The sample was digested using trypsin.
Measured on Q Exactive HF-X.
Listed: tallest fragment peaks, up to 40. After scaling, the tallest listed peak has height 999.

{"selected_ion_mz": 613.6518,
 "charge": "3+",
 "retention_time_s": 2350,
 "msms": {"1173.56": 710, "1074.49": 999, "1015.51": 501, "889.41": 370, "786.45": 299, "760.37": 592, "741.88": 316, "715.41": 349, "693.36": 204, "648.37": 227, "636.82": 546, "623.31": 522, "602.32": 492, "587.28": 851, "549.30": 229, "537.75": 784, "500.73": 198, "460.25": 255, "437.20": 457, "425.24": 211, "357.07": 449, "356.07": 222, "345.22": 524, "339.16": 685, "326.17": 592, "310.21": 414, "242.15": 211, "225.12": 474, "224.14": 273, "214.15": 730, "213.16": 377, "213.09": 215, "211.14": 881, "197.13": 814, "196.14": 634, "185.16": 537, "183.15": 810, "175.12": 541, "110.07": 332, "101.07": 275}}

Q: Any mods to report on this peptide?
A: No, none to report.

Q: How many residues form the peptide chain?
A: Number of residues: 16.

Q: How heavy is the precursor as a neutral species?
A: The neutral mass is 1837.934 Da, from (m/z − 1.00728) × 3.

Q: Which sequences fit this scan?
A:
- QLDPLVVGQEHYDVAR (near certain)

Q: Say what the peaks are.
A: y9 (1074.49) | int(PL) (211.14) | y10++ (587.28) | int(PL-CO) (183.15) | y9++ (537.75) | a2 (214.15) | y10 (1173.56) | b3-H2O (339.16) | y6 (760.37) | int(LDP) (326.17) | y11++ (636.82) | y1 (175.12) | int(LV-CO) (185.16) | y3 (345.22) | y5 (623.31) | b2-NH3 (225.12) | b4-NH3 (437.20) | int(PLV) (310.21) | int(LV) (213.16) | y7 (889.41) | immonium H (110.07) | y13++ (741.88) | a1 (101.07) | b2-H2O (224.14) | y4 (460.25) | b5-H2O (549.30) | b6-H2O (648.37) | int(DP) (213.09) | b2 (242.15) | int(DPLV) (425.24) | y12++ (693.36) | y8-NH3++ (500.73)

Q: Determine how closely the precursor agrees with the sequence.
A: Error +0.7 ppm vs. calculated m/z 613.6514.